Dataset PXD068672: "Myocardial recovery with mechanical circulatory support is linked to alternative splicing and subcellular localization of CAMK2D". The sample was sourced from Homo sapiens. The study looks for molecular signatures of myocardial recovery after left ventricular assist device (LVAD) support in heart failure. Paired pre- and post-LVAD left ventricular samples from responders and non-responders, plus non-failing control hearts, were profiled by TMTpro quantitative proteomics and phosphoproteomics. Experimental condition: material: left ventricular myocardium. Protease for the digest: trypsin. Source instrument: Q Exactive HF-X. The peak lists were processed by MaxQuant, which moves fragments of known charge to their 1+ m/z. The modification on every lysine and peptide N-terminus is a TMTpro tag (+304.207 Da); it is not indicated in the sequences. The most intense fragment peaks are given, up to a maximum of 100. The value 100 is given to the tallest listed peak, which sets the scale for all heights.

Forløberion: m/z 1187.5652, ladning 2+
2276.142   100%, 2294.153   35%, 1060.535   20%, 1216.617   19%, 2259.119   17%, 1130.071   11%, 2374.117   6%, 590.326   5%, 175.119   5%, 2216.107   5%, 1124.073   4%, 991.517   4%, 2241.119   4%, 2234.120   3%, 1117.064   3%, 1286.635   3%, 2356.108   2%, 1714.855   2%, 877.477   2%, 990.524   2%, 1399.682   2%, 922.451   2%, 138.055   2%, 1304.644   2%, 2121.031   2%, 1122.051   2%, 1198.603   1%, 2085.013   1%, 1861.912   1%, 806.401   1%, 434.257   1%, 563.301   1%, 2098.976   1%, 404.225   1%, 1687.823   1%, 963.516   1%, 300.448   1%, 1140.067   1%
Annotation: y1 at 175.12; y3 at 404.23; y5 at 590.33; y7 at 806.40; y9 at 990.52; y11 at 1216.62; b1 at 434.26; b2 at 563.30; b5 at 877.48; b6 at 991.52; y11-18 at 1198.60; y13-98 at 1399.68; b7-98 at 1060.54; b9-98 at 1286.64; a6 at 963.52; precursor at 2374.12
Interpretation: EESARNS(+79.97)PELASESVTQR
Certainty: 0.99
Mass error: +1.0 ppm
Matched intensity: 27%
Bond coverage: 10 of 17
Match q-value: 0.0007
Species: Homo sapiens
Precursor neutral mass: 2373.116 Da
Order not fixed by the main ion series: S3-R5, P8-E9, L10-A11, S12-E13, S14-V15, T16-Q17